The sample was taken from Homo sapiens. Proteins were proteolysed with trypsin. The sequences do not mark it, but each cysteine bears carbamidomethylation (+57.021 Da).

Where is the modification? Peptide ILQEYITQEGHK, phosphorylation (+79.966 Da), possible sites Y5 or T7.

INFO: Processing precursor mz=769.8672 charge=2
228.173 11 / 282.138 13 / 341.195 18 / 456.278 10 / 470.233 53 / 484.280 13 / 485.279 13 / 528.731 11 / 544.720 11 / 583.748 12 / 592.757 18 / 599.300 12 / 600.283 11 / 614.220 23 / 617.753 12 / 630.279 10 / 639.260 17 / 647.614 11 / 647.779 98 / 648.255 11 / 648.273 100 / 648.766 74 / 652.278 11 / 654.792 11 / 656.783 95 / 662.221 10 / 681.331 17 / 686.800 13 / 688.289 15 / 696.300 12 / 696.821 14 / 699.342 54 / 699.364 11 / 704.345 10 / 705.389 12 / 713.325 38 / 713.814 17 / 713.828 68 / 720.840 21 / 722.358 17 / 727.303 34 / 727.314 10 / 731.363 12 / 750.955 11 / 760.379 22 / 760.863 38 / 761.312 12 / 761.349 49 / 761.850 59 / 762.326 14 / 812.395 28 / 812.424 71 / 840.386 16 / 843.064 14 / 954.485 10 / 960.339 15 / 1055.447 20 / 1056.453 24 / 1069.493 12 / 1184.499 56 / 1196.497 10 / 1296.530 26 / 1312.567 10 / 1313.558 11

Y5 bears the modification, and the peptide is ILQEY[+79.9663]ITQEGHK. A modification at Y5 accounts for y6 at 699.342, b5 at 727.303 and y7 at 812.424, whereas one at T7 does not.

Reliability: 99%
Fragment matches:
  341.195 y3
  470.233 y4
  699.342 y6
  812.424 y7
  1055.447 y8
  1184.499 y9
  592.757 y9(2+)
  1312.567 y10
  656.783 y10(2+)
  713.325 y11(2+)
  484.280 b4
  727.303 b5
  840.386 b6
  1069.493 b8
  696.821 b11(2+)
  681.331 y6-18
  583.748 y9-18(2+)
  647.779 y10-18(2+)
  648.273 y10-17(2+)
  688.289 b11-17(2+)
  456.278 a4
  812.395 a6
  760.863 parent-18(2+)
  761.349 parent-17(2+)
  614.220 int. LQEY[+79.9663]
  761.850 parent-17(2+) isotope
  1056.453 y8 isotope